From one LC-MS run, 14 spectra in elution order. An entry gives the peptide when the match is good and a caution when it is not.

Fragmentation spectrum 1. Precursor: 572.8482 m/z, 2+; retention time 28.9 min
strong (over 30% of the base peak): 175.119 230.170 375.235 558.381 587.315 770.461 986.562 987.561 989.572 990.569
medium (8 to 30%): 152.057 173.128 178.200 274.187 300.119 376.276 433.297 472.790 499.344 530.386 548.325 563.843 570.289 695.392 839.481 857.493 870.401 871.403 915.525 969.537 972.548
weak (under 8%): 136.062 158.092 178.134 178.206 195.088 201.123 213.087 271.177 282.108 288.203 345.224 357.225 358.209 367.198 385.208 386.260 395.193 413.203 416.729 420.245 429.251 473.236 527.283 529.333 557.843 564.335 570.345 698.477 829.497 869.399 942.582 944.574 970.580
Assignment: SLK(tmt)PDSIR (high)
Error: +0.3 ppm; Protein match: Aflatoxin B1 aldehyde reductase member 2 (Akr7a2, Q8CG76); Species: Mus musculus
Ion assignments:
y(1)-17	158.092
a(2)	173.128
y(1)	175.119
b(2)	201.123
internal PD	213.087
tag ion	230.170
y(2)-17	271.177
internal PDS-18	282.108
y(2)	288.203
internal PDS	300.119
y(3)-18	357.225
y(3)-17	358.209
y(3)	375.235
internal PDSI	413.203
b(6)-18^2+	420.245
b(6)^2+	429.251
y(6)^2+	472.790
y(4)-17	473.236
y(7)^2+	529.333
a(3)	530.386
b(3)	558.381
parent-18^2+	563.843
parent-17^2+	564.335
y(5)-17	570.289
internal K(tmt)PD	570.345
y(5)	587.315
b(5)	770.461
a(6)	829.497
b(6)-18	839.481
b(6)	857.493
a(7)	942.582
y(6)	944.574
b(7)	970.580

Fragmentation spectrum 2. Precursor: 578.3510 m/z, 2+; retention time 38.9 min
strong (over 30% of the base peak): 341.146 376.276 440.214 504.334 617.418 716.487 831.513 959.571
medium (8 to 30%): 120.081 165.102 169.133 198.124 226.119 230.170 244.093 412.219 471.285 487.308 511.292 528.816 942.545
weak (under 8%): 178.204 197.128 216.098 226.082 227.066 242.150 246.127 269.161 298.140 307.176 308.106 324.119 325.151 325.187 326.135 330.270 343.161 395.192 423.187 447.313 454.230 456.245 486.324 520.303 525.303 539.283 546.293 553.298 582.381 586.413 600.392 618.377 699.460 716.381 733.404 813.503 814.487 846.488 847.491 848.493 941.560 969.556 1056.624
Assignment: VPQDVLQK(tmt) (high)
Error: +1.1 ppm; Protein match: Selenide, water dikinase 1 (Sephs1, Q8BH69); Species: Mus musculus
Ion assignments:
a(2)	169.133
b(2)	197.128
internal PQ-28	198.124
internal QD-28	216.098
internal PQ	226.119
tag ion	230.170
internal LQ	242.150
internal QD	244.093
b(3)-18	307.176
b(3)	325.187
internal PQD	341.146
internal QDV	343.161
y(1)	376.276
a(4)	412.219
b(4)-17	423.187
b(4)	440.214
internal QDVL	456.245
y(6)-18^2+	471.285
y(2)-18	486.324
y(2)-17	487.308
y(2)	504.334
y(7)-17^2+	520.303
y(7)^2+	528.816
b(5)	539.283
internal PQDVL	553.298
y(3)-17	600.392
y(3)	617.418
y(4)-17	699.460
y(4)	716.487
y(5)-18	813.503
y(5)-17	814.487
y(5)	831.513
y(6)-18	941.560
y(6)-17	942.545
y(6)	959.571
y(7)	1056.624

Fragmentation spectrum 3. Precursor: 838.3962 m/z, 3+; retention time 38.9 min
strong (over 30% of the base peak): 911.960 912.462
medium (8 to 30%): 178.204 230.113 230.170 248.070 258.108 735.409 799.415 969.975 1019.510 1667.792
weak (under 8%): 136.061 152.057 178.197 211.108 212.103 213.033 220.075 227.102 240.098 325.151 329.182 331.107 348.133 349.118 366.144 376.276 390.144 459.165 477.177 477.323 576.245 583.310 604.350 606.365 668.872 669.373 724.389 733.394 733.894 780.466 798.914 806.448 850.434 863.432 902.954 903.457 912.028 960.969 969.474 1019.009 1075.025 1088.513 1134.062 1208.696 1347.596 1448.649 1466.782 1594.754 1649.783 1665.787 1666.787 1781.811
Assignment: SC(cam)TQVDPEMEEK(tmt)DEETK(tmt) (high)
Error: -1.9 ppm; Protein match: Fibronectin type-III domain-containing protein 3A (Fndc3a, Q8BX90); Species: Mus musculus
Ion assignments:
a(2)	220.075
tag ion	230.170
b(2)	248.070
internal TQV	329.182
b(3)-18	331.107
b(3)	349.118
y(1)	376.276
internal C(cam)TQ	390.144
b(4)-18	459.165
b(4)	477.177
y(2)	477.323
b(5)	576.245
y(6)^2+	604.350
y(3)	606.365
y(7)^2+	668.872
y(7)^2+ isotope	669.373
y(8)-18^2+	724.389
y(8)^2+	733.394
y(8)^2+ isotope	733.894
y(4)	735.409
y(9)^2+	798.914
y(5)	850.434
y(10)^2+	863.432
y(11)-18^2+	902.954
y(11)-18^2+ isotope	903.457
y(11)^2+	911.960
y(12)-17^2+	960.969
y(12)^2+	969.474
y(13)^2+	1019.009
y(13)^2+ isotope	1019.510

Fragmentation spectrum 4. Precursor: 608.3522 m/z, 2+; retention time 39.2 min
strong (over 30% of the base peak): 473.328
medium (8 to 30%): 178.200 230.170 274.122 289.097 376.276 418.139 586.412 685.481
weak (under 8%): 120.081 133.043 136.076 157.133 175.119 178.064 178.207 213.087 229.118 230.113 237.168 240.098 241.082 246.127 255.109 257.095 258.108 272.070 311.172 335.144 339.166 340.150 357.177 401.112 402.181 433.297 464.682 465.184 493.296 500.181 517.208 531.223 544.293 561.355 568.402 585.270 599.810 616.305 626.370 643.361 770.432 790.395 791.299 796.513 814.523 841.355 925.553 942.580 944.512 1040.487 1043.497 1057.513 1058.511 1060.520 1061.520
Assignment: IC(cam)QEVLPK(tmt) (high)
Error: +0.2 ppm; Protein match: Protein NipSnap homolog 2 (Nipsnap2, O55126); Species: Mus musculus
Ion assignments:
imm. C(cam)	133.043
internal EV	229.118
internal QE-28	230.113
tag ion	230.170
internal QE-18	240.098
a(2)	246.127
internal QE	258.108
b(2)	274.122
internal C(cam)Q	289.097
internal QEV-18	339.166
internal QEV	357.177
y(1)	376.276
b(3)	402.181
internal C(cam)QE	418.139
y(2)	473.328
internal C(cam)QEV	517.208
b(4)	531.223
y(3)-18	568.402
y(3)	586.412
y(4)	685.481
y(5)-18	796.513
y(5)	814.523
y(6)-17	925.553
y(6)	942.580

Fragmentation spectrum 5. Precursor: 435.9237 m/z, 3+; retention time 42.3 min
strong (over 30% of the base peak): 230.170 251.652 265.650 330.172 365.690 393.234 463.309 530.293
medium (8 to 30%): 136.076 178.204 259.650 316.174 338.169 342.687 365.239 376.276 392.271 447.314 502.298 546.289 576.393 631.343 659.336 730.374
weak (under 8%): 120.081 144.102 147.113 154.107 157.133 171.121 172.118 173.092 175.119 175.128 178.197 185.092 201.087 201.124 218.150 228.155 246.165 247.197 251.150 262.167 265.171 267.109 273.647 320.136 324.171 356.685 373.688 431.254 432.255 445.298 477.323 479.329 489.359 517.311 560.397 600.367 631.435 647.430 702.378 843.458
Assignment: not identified

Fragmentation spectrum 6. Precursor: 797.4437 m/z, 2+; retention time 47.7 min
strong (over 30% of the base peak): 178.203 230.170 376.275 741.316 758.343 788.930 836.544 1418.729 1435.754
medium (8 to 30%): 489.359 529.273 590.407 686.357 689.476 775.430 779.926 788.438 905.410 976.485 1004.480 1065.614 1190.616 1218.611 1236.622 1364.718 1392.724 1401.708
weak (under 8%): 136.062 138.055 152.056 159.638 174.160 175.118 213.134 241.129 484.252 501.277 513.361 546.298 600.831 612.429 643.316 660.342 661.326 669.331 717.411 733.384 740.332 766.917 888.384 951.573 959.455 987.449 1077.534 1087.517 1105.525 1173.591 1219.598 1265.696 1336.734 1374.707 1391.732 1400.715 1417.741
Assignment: RTAAENDFVTLK(tmt) (high)
Error: +0.2 ppm; Protein match: Keratin, type II cytoskeletal 2 epidermal (KRT2, P35908); Species: Homo sapiens
Ion assignments:
tag ion	230.170
b(2)-17	241.129
y(1)	376.275
y(2)	489.359
a(5)	501.277
b(5)	529.273
y(3)	590.407
b(6)	643.316
y(4)	689.476
b(7)-18	740.332
b(7)-17	741.316
b(7)	758.343
parent-18^2+	788.438
parent-17^2+	788.930
y(5)	836.544
b(8)-17	888.384
b(8)	905.410
y(6)	951.573
a(9)	976.485
b(9)-17	987.449
b(9)	1004.480
y(7)	1065.614
a(10)	1077.534
b(10)-18	1087.517
b(10)	1105.525
a(11)	1190.616
b(11)	1218.611
y(9)	1265.696
y(10)	1336.734

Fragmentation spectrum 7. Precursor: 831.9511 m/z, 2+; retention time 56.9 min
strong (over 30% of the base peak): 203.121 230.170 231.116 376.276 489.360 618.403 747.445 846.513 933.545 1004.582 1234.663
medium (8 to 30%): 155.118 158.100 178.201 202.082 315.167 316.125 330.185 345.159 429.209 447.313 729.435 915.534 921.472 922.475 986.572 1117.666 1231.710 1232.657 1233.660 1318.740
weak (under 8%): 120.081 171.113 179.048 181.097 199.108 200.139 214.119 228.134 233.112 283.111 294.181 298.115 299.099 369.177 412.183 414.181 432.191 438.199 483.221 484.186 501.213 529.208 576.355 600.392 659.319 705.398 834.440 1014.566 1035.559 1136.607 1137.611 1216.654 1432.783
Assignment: MVNSNLASVEELK(tmt) (high)
Error: +0.9 ppm; Protein match: Pyruvate dehydrogenase E1 component subunit alpha, somatic form, mitochondrial (Pdha1, P35486); Species: Mus musculus
Ion assignments:
internal NL-28	200.139
internal NS	202.082
a(2)	203.121
internal VN	214.119
internal NL	228.134
tag ion	230.170
b(2)	231.116
internal NSN-18	298.115
internal SNL	315.167
internal NSN	316.125
b(3)	345.159
y(1)	376.276
b(4)-18	414.181
internal NSNL	429.209
b(4)	432.191
y(2)	489.360
b(5)-17	529.208
y(3)-18	600.392
y(3)	618.403
b(6)	659.319
y(4)-18	729.435
y(4)	747.445
y(5)	846.513
y(6)-18	915.534
y(6)	933.545
y(7)-18	986.572
y(7)	1004.582
y(8)	1117.666
y(9)	1231.710
y(10)	1318.740
y(11)	1432.783

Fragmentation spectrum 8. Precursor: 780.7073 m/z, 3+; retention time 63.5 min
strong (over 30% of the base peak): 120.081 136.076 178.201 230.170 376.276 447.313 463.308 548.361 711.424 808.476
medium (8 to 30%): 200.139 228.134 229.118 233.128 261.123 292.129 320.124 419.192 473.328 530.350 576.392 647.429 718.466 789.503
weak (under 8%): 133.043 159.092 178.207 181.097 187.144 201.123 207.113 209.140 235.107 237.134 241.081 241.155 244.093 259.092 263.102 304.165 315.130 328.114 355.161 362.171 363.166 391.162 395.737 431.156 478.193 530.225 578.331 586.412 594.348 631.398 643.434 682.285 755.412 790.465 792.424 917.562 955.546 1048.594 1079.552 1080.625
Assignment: YAQDFGVVEESC(cam)FPYTAK(tmt) (high)
Error: +0.8 ppm; Protein match: Dipeptidyl peptidase 1 (Ctsc, P97821); Species: Mus musculus
Ion assignments:
imm. F	120.081
imm. C(cam)	133.043
imm. Y	136.076
internal VE-28	201.123
a(2)	207.113
internal VE	229.118
tag ion	230.170
internal PY-28	233.128
b(2)	235.107
internal EE-18	241.081
internal QD	244.093
internal EE	259.092
internal PY	261.123
internal DF	263.102
internal FGV	304.165
internal AQD	315.130
internal DFG	320.124
internal PYT	362.171
b(3)	363.166
y(1)	376.276
internal QDF	391.162
y(5)-18^2+	395.737
internal DFGV	419.192
y(2)	447.313
b(4)	478.193
y(3)-18	530.350
y(3)	548.361
b(6)	682.285
y(4)	711.424
y(5)-18	790.465
y(5)	808.476
y(6)	955.546

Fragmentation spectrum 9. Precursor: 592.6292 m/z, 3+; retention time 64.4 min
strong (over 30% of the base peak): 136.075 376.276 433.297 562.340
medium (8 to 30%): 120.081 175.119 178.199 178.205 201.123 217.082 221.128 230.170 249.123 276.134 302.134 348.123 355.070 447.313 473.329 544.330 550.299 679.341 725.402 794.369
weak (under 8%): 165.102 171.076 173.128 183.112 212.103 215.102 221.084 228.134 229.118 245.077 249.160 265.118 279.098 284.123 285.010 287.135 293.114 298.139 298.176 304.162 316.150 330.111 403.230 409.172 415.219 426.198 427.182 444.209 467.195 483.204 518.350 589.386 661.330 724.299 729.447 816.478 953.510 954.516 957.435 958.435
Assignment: TDMFQTVDLYEGK(tmt) (high)
Error: +0.4 ppm; Protein match: Transgelin (Tagln, P37804); Species: Mus musculus
Ion assignments:
imm. F	120.081
imm. Y	136.075
internal TV-28	173.128
internal TV-18	183.112
internal TV	201.123
internal VD	215.102
b(2)	217.082
internal DL	229.118
tag ion	230.170
internal YE-28	265.118
internal FQ	276.134
internal YE	293.114
internal TVD-18	298.139
internal TVD	316.150
b(3)-18	330.111
b(3)	348.123
y(1)	376.276
y(2)	433.297
internal QTVD	444.209
y(3)-18	544.330
y(3)	562.340
b(6)	724.299
y(4)	725.402
y(6)	953.510
y(6) isotope	954.516

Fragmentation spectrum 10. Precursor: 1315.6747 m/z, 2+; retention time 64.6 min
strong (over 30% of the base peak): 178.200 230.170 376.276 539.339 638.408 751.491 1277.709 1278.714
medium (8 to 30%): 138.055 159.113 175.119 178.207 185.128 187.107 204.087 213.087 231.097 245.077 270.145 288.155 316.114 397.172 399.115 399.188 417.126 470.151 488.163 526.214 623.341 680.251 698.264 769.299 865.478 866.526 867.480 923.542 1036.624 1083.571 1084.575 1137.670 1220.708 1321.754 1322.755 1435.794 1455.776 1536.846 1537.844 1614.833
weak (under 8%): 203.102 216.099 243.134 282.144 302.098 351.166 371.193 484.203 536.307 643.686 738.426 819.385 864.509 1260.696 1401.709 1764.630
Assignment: SVTELNGDTITNTM(ox)TLGDIVYK(tmt) (fairly high)
Error: -0.4 ppm; Protein match: Fatty acid-binding protein, liver (Fabp1, P12710); Species: Mus musculus
Ion assignments:
a(2)	159.113
b(2)	187.107
tag ion	230.170
b(3)-18	270.145
b(3)	288.155
y(1)	376.276
b(4)-18	399.188
y(2)	539.339
y(3)	638.408
y(4)	751.491
y(5)	866.526
y(6)	923.542
y(7)	1036.624
y(8)	1137.670
y(9)-64	1220.708
y(10)-64	1321.754
y(10)-64 isotope	1322.755
y(11)-64	1435.794
y(12)-64	1536.846
y(12)-64 isotope	1537.844

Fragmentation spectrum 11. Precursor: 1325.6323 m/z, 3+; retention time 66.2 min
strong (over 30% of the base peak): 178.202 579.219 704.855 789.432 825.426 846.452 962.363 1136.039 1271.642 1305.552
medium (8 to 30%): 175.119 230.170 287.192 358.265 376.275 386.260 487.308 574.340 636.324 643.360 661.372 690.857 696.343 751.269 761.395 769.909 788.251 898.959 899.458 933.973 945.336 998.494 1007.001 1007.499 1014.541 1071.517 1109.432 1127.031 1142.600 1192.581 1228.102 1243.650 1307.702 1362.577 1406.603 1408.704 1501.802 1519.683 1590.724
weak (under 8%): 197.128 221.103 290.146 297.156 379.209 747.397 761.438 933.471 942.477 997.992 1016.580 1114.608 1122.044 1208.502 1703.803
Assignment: (tmt)-GVTSSQGPAQEHLQFSEEELALTPVFPNGDC(cam)EDR via the M+1 peak (high)
Ion assignments:
y(1)	175.119
internal PV	197.128
tag ion	230.170
b(1)	287.192
y(2)	290.146
internal PAQ	297.156
a(2)	358.265
internal HLQ	379.209
b(2)	386.260
b(3)	487.308
b(4)	574.340
y(4)	579.219
b(5)-18	643.360
b(5)	661.372
b(12)-17^2+	696.343
b(12)^2+	704.855
y(6)	751.269
b(13)^2+	761.395
a(6)	761.438
b(6)	789.432
b(14)^2+	825.426
b(7)	846.452
b(15)^2+	898.959
b(15)^2+ isotope	899.458
b(16)-18^2+	933.471
b(16)-18^2+ isotope	933.973
b(16)^2+	942.477
y(8)-17	945.336
y(8)	962.363
b(17)-18^2+	997.992
b(17)-18^2+ isotope	998.494
b(17)^2+	1007.001
b(17)^2+ isotope	1007.499
b(9)	1014.541
b(18)^2+	1071.517
y(9)	1109.432
a(10)	1114.608
b(19)-18^2+	1127.031
b(19)^2+	1136.039
b(10)	1142.600
b(20)^2+	1192.581
y(10)	1208.502
b(21)^2+	1228.102
a(11)	1243.650
b(11)	1271.642
y(11)	1305.552
y(12)	1406.603
b(12)	1408.704
y(13)	1519.683
y(14)	1590.724
y(15)	1703.803

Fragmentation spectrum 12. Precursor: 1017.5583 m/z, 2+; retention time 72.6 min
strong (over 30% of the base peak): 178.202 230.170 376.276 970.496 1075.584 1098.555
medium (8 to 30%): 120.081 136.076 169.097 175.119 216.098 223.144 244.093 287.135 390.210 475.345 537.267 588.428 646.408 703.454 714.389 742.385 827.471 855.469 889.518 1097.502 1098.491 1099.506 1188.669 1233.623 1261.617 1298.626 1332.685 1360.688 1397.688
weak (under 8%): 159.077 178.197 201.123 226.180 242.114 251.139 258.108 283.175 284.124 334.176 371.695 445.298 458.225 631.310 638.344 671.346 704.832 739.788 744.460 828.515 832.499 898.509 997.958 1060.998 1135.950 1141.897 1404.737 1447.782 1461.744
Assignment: NTIEELNRLTDM(ox)LVK(tmt) (medium)
Ion assignments:
b(2)	216.098
tag ion	230.170
y(1)	376.276
b(4)	458.225
y(2)	475.345
y(3)	588.428
b(8)	970.496

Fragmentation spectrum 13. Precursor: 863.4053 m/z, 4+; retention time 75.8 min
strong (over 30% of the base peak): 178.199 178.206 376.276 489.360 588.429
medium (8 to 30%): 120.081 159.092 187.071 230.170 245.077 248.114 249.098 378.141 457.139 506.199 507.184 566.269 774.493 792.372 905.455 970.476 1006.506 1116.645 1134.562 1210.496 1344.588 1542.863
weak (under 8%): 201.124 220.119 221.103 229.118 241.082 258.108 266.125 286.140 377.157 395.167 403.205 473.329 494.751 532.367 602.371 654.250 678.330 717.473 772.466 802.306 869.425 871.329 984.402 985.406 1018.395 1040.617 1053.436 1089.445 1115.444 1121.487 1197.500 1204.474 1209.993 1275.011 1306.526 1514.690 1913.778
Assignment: QHEEPESFFTWFTDHSDAGADELGEVIK(tmt) (fairly high)
Error: +0.9 ppm; Protein match: Protein SET (Set, Q9EQU5); Species: Mus musculus
Ion assignments:
imm. F	120.081
imm. W	159.092
internal DA	187.071
internal EV-28	201.124
internal EV	229.118
tag ion	230.170
internal DE	245.077
b(2)-18	248.114
b(2)-17	249.098
b(2)	266.125
internal GEV	286.140
y(1)	376.276
b(3)-18	377.157
b(3)-17	378.141
b(3)	395.167
y(2)	489.360
b(4)-18	506.199
b(4)-17	507.184
y(3)	588.429
y(4)	717.473
y(5)	774.493
b(8)	984.402
b(8) isotope	985.406

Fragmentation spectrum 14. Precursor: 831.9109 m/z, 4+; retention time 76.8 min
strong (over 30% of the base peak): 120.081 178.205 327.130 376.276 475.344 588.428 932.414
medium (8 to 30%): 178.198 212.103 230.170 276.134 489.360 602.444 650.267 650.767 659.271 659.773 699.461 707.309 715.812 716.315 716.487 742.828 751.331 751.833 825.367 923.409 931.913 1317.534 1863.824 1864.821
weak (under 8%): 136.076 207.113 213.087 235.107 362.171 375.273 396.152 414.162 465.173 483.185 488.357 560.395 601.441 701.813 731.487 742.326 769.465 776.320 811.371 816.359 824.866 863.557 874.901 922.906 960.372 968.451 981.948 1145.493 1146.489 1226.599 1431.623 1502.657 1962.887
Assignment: ETEYDVRDHGDLAFVDVPNDSSFQIVK(tmt) (fairly high)
Error: -0.1 ppm; Protein match: Arginase-1 (Arg1, Q61176); Species: Mus musculus
Ion assignments:
imm. F	120.081
imm. Y	136.076
internal SF-28	207.113
internal PN	212.103
b(2)-18	213.087
tag ion	230.170
internal SF	235.107
internal FQ	276.134
internal PND	327.130
internal FVD	362.171
y(1)	376.276
internal PNDS	414.162
y(2)	475.344
y(3)	588.428
b(11)-18^2+	650.267
b(11)^2+	659.271
b(11)^2+ isotope	659.773
y(4)-17	699.461
b(12)^2+	715.812
b(12)^2+ isotope	716.315
y(4)	716.487
b(13)-18^2+	742.326
b(13)^2+	751.331
b(13)^2+ isotope	751.833
b(14)-17^2+	816.359
b(14)^2+	824.866
y(5)	863.557
b(16)-18^2+	922.906
b(16)^2+	931.913
b(9)	1145.493
b(11)	1317.534

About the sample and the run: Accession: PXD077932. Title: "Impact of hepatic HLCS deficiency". organism=Mus musculus. Liver lysed in 8 M urea/TEAB, digested with LysC and trypsin, TMT 10-plex labelled, basic pH reverse-phase fractionation into 24 fractions, each run 2 h on Easy nLC 1200 with Orbitrap Fusion Lumos, HCD MS2. Cleavage enzyme: trypsin. Instrument and fragmentation method: Orbitrap Fusion Lumos, HCD.